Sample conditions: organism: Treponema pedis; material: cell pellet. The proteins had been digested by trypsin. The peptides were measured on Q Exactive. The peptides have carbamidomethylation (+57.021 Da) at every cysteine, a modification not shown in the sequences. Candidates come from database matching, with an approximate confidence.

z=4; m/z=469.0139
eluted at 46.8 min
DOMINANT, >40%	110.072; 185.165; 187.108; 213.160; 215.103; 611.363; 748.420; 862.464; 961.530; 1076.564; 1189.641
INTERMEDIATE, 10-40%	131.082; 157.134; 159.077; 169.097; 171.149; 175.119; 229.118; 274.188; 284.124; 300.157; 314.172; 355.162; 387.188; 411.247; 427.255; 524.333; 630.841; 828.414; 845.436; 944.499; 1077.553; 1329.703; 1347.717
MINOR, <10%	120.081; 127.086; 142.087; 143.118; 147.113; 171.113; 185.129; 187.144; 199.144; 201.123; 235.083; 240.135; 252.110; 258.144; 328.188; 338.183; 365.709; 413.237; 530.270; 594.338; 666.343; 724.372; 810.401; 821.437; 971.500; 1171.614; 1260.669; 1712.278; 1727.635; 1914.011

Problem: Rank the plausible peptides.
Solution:
  IVVDVSALDVNHSLHVR (prob. 99%)

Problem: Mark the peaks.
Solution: 110.072 immonium H, 131.082 int SA-CO, 157.134 int AL-CO, 159.077 int SA, 169.097 int VS-H2O, 171.149 int VV-CO, 175.119 y1, 185.129 int AL, 185.165 a2, 187.108 int VS, 199.144 int VV, 201.123 int SL, 213.160 b2, 215.103 int VD, 229.118 int LD, 240.135 int VSA-H2O, 252.110 int NH, 258.144 int VSA, 274.188 y2, 300.157 int ALD, 314.172 int VVD, 328.188 int LDV, 338.183 int HSL, 365.709 y6-H2O 2+, 387.188 int SALD, 411.247 y3, 413.237 int VVDV, 427.255 b4, 524.333 y4, 530.270 y9-NH3 2+, 594.338 y5-NH3, 611.363 y5, 630.841 y11 2+, 666.343 b13-H2O 2+, 748.420 y6, 845.436 y7-NH3, 862.464 y7, 944.499 y8-NH3, 961.530 y8, 1076.564 y9, 1189.641 y10, 1260.669 y11, 1329.703 y12-H2O, 1347.717 y12

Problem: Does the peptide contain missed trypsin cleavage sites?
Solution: Zero missed sites.

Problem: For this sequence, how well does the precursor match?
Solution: Error +2.5 ppm vs. calculated m/z 469.0127.

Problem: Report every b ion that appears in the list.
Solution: b2 and b4.